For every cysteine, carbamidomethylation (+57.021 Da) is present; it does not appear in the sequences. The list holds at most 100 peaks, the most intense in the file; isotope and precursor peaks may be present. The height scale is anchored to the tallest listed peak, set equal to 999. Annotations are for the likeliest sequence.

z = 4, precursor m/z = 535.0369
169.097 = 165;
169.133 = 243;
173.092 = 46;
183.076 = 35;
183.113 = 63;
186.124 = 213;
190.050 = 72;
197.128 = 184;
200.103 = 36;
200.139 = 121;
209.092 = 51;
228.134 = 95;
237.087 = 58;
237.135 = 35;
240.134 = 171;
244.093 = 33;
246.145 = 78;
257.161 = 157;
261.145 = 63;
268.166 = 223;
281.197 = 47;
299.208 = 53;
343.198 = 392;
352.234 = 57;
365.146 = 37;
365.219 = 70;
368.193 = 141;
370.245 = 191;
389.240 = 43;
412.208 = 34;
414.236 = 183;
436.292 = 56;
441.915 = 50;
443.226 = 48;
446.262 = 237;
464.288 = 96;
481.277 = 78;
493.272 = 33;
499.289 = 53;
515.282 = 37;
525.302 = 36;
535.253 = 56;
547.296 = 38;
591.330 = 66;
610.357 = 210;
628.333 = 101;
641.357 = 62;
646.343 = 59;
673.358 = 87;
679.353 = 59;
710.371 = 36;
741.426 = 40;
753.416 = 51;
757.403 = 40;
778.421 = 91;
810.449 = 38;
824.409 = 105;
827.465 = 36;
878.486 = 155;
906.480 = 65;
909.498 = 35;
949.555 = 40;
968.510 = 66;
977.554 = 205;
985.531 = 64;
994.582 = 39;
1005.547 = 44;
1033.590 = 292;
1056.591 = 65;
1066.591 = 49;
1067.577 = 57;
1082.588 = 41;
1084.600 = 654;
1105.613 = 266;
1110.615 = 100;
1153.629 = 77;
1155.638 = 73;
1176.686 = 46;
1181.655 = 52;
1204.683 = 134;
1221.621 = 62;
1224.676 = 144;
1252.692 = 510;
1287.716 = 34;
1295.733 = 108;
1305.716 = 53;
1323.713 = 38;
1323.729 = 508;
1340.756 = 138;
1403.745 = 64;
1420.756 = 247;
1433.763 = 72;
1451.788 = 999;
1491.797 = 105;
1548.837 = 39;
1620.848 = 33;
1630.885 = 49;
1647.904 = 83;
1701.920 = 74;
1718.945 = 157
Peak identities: y2+ 261.15, y3+ 389.24, y4+ 446.26, y6+ 646.34, b2+ 200.14, b3+ 257.16, b5+ 443.23, b8+ 741.43, b9+ 878.49, b10+ 977.55, b11+ 1105.61, b12+ 1204.68, b14+ 1420.76, b15+ 1491.80, b16+ 1620.85, y5-H2O+ 499.29, y6-H2O+ 628.33, b2-NH3+ 183.11, b3-NH3+ 240.13, b13-H2O+ 1287.72, a10+ 949.56, a12+ 1176.69, internal-GAD 244.09, internal-KAV 299.21, internal-AGKL 370.25, internal-DKAV 414.24
Top hit: AKGADKAVHVQVTDAEAGKLE
Conf.: confident
PTMs: none | Molecular formula: C91H153N27O32 | Bonds covered: 14 of 20 | Protein: Electron transfer flavoprotein subunit beta (etfb-1, Q9TXI4) | Position in protein: 77-97 | Taxon: Caenorhabditis elegans | Cleavage: one end was not made by the enzyme | Stretches of unproven order: A1-K2, A4-D5, K6-V8, T13-D14, L20-E21

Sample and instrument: Species of origin: Caenorhabditis elegans. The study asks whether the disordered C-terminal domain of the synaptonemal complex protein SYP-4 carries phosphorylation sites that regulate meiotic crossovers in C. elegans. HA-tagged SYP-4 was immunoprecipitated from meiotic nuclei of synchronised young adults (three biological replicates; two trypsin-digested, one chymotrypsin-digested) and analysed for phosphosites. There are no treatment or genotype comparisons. Experimental condition: strain: syp-4::ha(ie29); gfp::cosa-1(meIs8); genotype: HA-tagged SYP-4, GFP-tagged COSA-1; material: meiotic nuclei from germline; time: young adult (48 hours after L1); medium: peptone-enriched nematode growth medium with E. coli OP50; treatment: bait: anti-HA antibody (SYP-4::HA); extract: anti-HA immunoprecipitation, in-gel digestion. Proteolysis: chymotrypsin.